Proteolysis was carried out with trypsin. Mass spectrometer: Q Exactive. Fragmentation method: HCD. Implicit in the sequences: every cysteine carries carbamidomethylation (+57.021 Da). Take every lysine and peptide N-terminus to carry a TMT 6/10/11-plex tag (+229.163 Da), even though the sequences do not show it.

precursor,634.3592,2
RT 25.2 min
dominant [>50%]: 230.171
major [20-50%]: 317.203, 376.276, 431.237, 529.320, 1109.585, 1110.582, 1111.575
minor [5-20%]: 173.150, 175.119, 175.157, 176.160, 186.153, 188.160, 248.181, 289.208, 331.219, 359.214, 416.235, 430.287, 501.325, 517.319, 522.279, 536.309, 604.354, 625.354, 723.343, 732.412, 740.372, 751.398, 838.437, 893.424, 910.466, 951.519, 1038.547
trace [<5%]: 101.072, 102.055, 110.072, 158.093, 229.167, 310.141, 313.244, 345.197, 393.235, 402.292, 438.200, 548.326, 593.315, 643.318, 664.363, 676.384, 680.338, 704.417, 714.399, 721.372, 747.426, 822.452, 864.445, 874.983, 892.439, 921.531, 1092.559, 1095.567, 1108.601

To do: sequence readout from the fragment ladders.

Precursor at m/z 634.3592 and 2+, hence neutral mass 1266.704 Da.

y fragments, read from the C-terminus, starting with one water and one proton (19.018):
y1 376.276: +357.258 = K(+229.16)
y2 536.309: +160.033 = C(+57.02)
y3 664.363: +128.054 = Q
y4 751.398: +87.035 = S
y5 838.437: +87.039 = S
y6 951.519: +113.082 = L/I
From the last y ion up to MH+: 316.19 = S with the terminal +229.16

b fragments, read from the N-terminus, starting with one proton (1.007):
b1 317.203: +316.196 = S with the terminal +229.16
b2 430.287: +113.084 = L/I
b3 517.319: +87.032 = S
b4 604.354: +87.035 = S
b5 732.412: +128.058 = Q
b6 892.439: +160.027 = C(+57.02)
From: last b ion; to: whole peptide (MH+ - H2O); difference: 357.26 = K(+229.16)

The matched peptide is SLSSQCK, calculated mass 1266.701 Da. Caveat: nothing in these steps tells L from I.

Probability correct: 99%
Fragment annotation:
ion	m/z
immonium Q	101.072
tag ion	230.171
a1	289.208
b1	317.203
y1	376.276
a2	402.292
b2	430.287
b3	517.319
y2	536.309
b4	604.354
parent-H2O(2+)	625.354
y3	664.363
a5	704.417
b5-H2O	714.399
b5	732.412
y4	751.398
y5	838.437
a6	864.445
b6	892.439
y6	951.519